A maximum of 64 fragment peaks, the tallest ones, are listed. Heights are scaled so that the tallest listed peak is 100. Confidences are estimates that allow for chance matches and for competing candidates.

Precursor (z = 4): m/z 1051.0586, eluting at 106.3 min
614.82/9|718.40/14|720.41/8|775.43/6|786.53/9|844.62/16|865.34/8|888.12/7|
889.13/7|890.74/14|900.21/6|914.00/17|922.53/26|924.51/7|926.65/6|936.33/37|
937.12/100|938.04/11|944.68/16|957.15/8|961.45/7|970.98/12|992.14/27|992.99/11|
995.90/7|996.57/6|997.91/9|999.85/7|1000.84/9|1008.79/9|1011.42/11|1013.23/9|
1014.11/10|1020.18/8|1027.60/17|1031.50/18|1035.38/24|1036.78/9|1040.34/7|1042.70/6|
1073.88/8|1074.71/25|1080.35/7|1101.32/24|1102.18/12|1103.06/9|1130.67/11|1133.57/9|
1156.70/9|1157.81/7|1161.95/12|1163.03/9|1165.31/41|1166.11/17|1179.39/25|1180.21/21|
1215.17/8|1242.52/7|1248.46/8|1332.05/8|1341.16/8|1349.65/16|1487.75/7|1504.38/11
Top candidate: (tmt)-FILDGWHEM(ox)EPENPLFQPSPSMNNLVAQK(tmt)K(tmt) at M+1, probable, 85%; something else, unlikely, 15%
Mods: a TMT 6/10/11-plex tag on the N-terminus, oxidation on M9, a TMT 6/10/11-plex tag on K29 and a TMT 6/10/11-plex tag on K30; Molecular formula: C182[13C]12H298N43[15N]3O53S2; Calculated mass: 4199.1792 Da; Intensity explained: 33%; Measured neutral mass: 4200.205 Da (M+1 peak); Residues the ladder does not order: F1-D4, H7-E8, M9-E12, S19-L25, V26-K30
Peak assignments:
1165.31,b17²⁺
936.33,y13²⁺
922.53,b13²⁺
1179.39,y17²⁺
1101.32,b16²⁺
1031.50,y5
1027.60,b15²⁺
844.62,y11²⁺ or y3-NH3
718.40,b4
970.98,b14²⁺
1130.67,y16²⁺
786.53,y17³⁺
865.34,b12²⁺
961.45,b6
1487.75,y22²⁺
888.12,y12²⁺
775.43,b5

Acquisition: Taxonomy: Mus musculus. Protease used: trypsin. Acquired on LTQ Orbitrap Velos with CID. The fragment scans are low resolution (about ±0.5 m/z).